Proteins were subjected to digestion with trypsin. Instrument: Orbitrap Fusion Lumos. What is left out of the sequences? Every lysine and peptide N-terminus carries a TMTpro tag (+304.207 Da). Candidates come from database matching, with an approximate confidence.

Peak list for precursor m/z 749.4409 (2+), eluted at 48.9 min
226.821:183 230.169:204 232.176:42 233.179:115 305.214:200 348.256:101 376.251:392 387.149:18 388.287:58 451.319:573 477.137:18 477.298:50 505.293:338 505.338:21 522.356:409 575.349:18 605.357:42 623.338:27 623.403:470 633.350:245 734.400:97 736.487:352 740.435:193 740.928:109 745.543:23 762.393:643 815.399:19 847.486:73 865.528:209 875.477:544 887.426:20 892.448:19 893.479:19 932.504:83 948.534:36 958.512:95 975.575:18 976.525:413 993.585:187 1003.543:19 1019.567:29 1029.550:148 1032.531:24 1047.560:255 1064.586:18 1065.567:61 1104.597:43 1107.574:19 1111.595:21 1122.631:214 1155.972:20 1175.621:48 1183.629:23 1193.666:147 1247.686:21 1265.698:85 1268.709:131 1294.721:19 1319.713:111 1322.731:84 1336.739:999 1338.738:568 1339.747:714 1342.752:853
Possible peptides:
1. AEQELTAK	secure, 99%
Chemical formula: C53[13C]14H114N12[15N]4O21
Calculated monoisotopic mass: 1496.8696 Da
Error: -1.5 ppm
Explained intensity: 57%
Bond coverage: 7 of 7
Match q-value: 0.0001
Observed mass: 1496.867 Da
Annotation:
305.214  intact tag
348.256  a_1
376.251  b_1
387.149  internal-EQE
451.319  y_1
477.298  a_2
505.293  b_2
522.356  y_2
605.357  a_3
623.403  y_3
633.350  b_3
734.400  a_4
736.487  y_4
740.435  prec-18(2+)
740.928  prec-17(2+)
762.393  b_4
847.486  a_5
865.528  y_5
875.477  b_5
948.534  a_6
958.512  b_6-18
975.575  y_6-18
976.525  b_6
993.585  y_6
1019.567  a_7
1029.550  b_7-18
1047.560  b_7
1122.631  y_7